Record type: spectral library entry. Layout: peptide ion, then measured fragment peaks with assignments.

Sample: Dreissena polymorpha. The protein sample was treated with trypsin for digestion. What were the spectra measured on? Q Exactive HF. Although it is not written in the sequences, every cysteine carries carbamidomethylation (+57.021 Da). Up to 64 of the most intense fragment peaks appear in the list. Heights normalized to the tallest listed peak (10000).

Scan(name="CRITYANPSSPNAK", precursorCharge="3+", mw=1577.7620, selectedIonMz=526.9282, ms2={110.072: 7021, 120.081: 1044, 129.102: (5322, "y1-H2O"), 130.086: (2032, "y1-NH3"), 136.076: (10000, "imm(Y)"), 147.113: (4546, "y1"), 157.097: (1072, "internal-PS-CO"), 167.081: (899, "internal-PS-H2O"), 171.112: 637, 173.130: 569, 175.119: 666, 185.091: (923, "internal-PS"), 186.087: (699, "internal-AN"), 204.134: 994, 209.104: 1938, 212.103: (1862, "internal-NP"), 213.716: 3450, 218.149: (905, "y2"), 223.109: 712, 283.140: (1879, "internal-ANP"), 300.112: (1892, "b2-NH3"), 301.151: 608, 301.187: 2927, 317.139: (626, "b2"), 332.195: (599, "y3"), 350.684: (4185, "y7²⁺"), 390.681: 991, 412.218: (1750, "b3-H2O"), 429.245: (5693, "y4"), 498.271: (625, "y5-H2O"), 504.814: 785, 513.260: (1932, "b4-H2O"), 516.276: (2986, "y5"), 531.273: (5010, "b4"), 562.312: 701, 603.310: (3528, "y6"), 613.296: 826, 647.810: 605, 650.309: 2517, 666.340: (3503, "a5"), 694.336: (4888, "b5"), 700.364: (7290, "y7"), 711.344: 746, 734.356: 1082, 737.382: (3489, "a6"), 765.371: (5991, "b6"), 782.397: 1863, 851.418: (1199, "a7"), 874.427: 817, 879.417: (3833, "b7"), 923.479: 634})
Estimated probability: 99%